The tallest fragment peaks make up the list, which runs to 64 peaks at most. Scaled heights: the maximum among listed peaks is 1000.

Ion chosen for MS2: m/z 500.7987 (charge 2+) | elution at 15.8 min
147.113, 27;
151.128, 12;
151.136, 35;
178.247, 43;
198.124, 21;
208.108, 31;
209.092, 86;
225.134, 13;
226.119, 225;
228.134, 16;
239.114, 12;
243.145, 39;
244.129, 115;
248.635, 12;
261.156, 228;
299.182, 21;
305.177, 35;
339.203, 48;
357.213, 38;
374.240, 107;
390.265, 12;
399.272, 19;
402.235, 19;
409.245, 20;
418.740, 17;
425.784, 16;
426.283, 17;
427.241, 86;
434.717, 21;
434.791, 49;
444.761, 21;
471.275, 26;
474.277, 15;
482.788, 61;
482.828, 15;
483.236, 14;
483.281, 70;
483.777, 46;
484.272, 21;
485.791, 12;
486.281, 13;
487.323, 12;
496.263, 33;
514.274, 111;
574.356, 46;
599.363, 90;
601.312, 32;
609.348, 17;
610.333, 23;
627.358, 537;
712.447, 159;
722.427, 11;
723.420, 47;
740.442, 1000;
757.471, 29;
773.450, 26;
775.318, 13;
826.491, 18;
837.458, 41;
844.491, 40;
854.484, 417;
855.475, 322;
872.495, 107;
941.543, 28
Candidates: {"RAAQSLLNK": 0.99}
Molecular formula: C42H77N15O13
Calculated monoisotopic mass: 999.5825 Da
Precursor mass error: +0.3 ppm
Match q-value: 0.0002
Neutral mass: 999.583 Da
Interpreted peaks:
| m/z | ion |
|---|---|
| 147.113 | y1 |
| 228.134 | int(LN) |
| 243.145 | y2-H2O |
| 244.129 | y2-NH3 |
| 248.635 | b5-H2O²⁺ |
| 261.156 | y2 |
| 299.182 | b3 |
| 305.177 | b6-H2O²⁺ |
| 357.213 | y3-NH3 |
| 374.240 | y3 |
| 418.740 | b8-H2O²⁺ |
| 427.241 | b4 |
| 486.281 | a5 |
| 487.323 | y4 |
| 496.263 | b5-H2O |
| 514.274 | b5 |
| 574.356 | y5 |
| 599.363 | a6 |
| 609.348 | b6-H2O |
| 610.333 | b6-NH3 |
| 627.358 | b6 |
| 712.447 | a7 |
| 722.427 | b7-H2O |
| 723.420 | b7-NH3 |
| 740.442 | b7 |
| 773.450 | y7 |
| 826.491 | a8 |
| 837.458 | b8-NH3 |
| 844.491 | y8 |
| 854.484 | b8 |

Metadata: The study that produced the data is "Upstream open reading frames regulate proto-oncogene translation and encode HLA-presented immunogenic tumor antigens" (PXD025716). The origin of the sample is Homo sapiens. Sample conditions: material: CD34-enriched hematopoietic progenitor cells from mobilized blood; clinical group: benign (no hematological malignancy); extract: HLA class I peptides (W6/32 immunoaffinity); method: nano-LC-MS/MS, Orbitrap Fusion Lumos, CID, positive. Which protease was used? None; the peptides were measured undigested. MS2 fragmentation method: CID.